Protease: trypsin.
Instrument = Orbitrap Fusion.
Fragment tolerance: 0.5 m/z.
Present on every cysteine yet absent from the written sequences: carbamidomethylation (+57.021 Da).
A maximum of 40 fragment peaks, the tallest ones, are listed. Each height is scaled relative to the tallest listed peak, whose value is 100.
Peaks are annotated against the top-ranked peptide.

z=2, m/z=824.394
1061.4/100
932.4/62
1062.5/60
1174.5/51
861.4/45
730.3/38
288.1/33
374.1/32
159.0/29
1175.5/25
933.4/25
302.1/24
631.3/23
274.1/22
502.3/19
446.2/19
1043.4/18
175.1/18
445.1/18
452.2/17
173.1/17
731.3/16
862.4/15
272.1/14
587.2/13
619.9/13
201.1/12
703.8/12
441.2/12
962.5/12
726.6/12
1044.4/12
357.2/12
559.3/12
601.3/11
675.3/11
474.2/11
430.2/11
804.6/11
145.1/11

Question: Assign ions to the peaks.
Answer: a2 145.1 | imm(W) 159.0 | b2 173.1 | y1 175.1 | b3 288.1 | y3-NH3 357.2 | y3 374.1 | a4 446.2 | b4 474.2 | y4 502.3 | a5 559.3 | b5 587.2 | y5 631.3 | y6 730.3 | y6 13C 731.3 | y7 861.4 | y7 13C 862.4 | y8 932.4 | y8 13C 933.4 | y9-H2O 1043.4 | y9 1061.4 | y9 13C 1062.5 | y10 1174.5 | y10 13C 1175.5

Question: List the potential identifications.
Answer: TADWLEAMVEQAQR
Certainty: confident, 99%

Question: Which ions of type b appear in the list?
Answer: b2, b3, b4 and b5.

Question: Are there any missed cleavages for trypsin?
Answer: It has none.

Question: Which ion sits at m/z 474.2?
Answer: At m/z 474.2: b4, corresponding to the first 4 residues (TADW), charge 1+.

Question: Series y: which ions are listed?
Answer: y1, y3, y4, y5, y6, y7, y8, y9 and y10.